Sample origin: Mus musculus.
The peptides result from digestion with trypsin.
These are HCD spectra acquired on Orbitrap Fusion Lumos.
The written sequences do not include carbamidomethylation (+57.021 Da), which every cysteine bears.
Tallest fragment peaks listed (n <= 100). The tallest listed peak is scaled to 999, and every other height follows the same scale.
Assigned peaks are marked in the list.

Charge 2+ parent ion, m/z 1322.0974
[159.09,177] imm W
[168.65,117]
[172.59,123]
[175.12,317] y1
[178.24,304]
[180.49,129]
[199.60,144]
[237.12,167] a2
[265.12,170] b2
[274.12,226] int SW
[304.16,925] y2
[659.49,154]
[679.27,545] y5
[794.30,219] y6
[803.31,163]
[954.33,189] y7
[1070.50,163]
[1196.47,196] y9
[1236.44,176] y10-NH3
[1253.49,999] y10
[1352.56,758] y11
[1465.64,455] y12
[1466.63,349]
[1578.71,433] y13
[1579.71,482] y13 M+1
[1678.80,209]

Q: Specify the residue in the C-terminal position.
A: Arginine [R].

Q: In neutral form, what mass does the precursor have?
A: Neutral mass: 2642.180 Da; formula: (m/z − 1.00728) × 2.

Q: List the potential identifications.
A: TYSWDNAQVLLVGNKCDMEDER, probability 99%

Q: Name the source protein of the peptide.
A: Ras-related protein Rab-3A (Rab3a, P63011), residues 122 to 143.